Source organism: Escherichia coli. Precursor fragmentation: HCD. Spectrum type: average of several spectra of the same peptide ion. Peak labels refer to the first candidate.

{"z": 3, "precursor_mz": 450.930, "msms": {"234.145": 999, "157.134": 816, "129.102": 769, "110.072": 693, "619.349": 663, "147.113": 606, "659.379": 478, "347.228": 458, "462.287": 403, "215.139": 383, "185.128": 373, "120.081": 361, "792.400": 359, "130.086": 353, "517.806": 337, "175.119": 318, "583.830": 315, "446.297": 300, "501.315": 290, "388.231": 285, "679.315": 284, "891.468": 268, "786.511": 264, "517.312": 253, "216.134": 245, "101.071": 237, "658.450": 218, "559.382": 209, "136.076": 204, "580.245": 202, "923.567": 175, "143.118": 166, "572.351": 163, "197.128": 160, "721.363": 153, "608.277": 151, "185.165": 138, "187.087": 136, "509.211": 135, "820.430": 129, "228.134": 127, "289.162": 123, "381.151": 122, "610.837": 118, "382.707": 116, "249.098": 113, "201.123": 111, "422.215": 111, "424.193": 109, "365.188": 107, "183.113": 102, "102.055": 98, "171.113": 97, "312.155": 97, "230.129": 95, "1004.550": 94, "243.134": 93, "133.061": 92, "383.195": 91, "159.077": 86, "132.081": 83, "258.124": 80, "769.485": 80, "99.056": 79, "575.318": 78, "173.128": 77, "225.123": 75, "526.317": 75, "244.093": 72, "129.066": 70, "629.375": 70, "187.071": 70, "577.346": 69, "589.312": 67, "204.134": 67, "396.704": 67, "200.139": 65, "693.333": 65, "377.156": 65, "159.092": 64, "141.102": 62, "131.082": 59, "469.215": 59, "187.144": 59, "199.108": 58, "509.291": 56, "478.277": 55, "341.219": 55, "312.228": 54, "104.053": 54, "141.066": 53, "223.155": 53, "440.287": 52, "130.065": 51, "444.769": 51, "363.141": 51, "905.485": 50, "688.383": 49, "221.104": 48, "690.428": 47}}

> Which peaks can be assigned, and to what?
  147.11 y(1)
  234.15 y(2)
  347.23 y(3)
  446.30 y(4)
  559.38 y(5)
  658.45 y(6)
  786.51 y(7)
  923.57 y(8)
  462.29 y(8)(2+)
  526.32 y(9)(2+)
  583.83 y(10)(2+)
  619.35 y(11)(2+)
  185.13 b(2)
  693.33 b(6)
  792.40 b(7)
  396.70 b(7)(2+)
  905.49 b(8)
  1004.55 b(9)
  129.10 y(1)-18
  130.09 y(1)-17
  216.13 y(2)-18
  215.14 y(4)-17(2+)
  769.49 y(7)-17
  517.31 y(9)-18(2+)
  517.81 y(9)-17(2+)
  575.32 y(10)-17(2+)
  610.84 y(11)-17(2+)
  157.13 a(2)
  159.08 internal AD-28
  173.13 internal LS-28
  183.11 internal LS-18
  187.07 internal AD
  200.14 internal QV-28
  201.12 internal LS
  228.13 internal QV
  244.09 internal DQ
  312.23 internal VIV
  341.22 internal QVI
  365.19 internal HQV
  381.15 internal DQH
  440.29 internal QVIV
  478.28 internal HQVI
  509.21 internal DQHQ
  101.07 imm(Q)
  110.07 imm(H)

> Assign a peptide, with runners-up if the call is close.
LADQHQVIVLSK, probability 0.99